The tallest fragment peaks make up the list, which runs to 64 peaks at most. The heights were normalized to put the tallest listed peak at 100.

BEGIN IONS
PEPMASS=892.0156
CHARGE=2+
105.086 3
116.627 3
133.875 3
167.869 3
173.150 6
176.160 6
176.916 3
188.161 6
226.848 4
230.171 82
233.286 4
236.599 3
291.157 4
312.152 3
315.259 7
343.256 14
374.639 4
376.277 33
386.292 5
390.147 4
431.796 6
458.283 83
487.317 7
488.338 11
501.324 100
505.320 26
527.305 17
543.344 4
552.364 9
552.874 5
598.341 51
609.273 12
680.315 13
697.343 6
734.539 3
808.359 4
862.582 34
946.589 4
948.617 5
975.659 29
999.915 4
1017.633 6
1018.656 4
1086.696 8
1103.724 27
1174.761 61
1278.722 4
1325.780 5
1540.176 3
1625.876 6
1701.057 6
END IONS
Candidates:
1. (+229.16)-LDC(+47.98)AQLK(+229.16)EK(+229.16), probability 90%
PTMs: a TMT 6/10/11-plex tag on the N-terminus, trioxidation on C3, a TMT 6/10/11-plex tag on K7 and a TMT 6/10/11-plex tag on K9; Chemical formula: C68[13C]12H138N15[15N]3O24S; Monoisotopic mass: 1782.0166 Da; Matched intensity: 60%; Protein match: 2',3'-cyclic-nucleotide 3'-phosphodiesterase (Cnp, P16330); Position in protein: 155-163; Species: Mus musculus; Precursor neutral mass: 1782.017 Da
Peaks accounted for: whole tag at 230.171, a1 at 315.259, b1 at 343.256, y1 at 376.277, b2 at 458.283, y2-H2O at 487.317, y4^2 at 488.338, y2 at 505.320, y5^2 at 552.364, b3 at 609.273, b4 at 680.315, y3 at 862.582, y4 at 975.659, y5-NH3 at 1086.696, y5 at 1103.724, y6 at 1174.761, b7 at 1278.722

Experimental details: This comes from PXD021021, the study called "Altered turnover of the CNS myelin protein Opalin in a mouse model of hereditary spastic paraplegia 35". Species: Mus musculus. Experimental condition: material: brain myelin; mixed conditions: wild type and FA2H knockout at 6, 13 and 17 months. Proteins were proteolysed with trypsin. Acquired on LTQ Orbitrap Velos. Peaks come from MaxQuant's processed lists, in which most multiply charged fragments are given as 1+.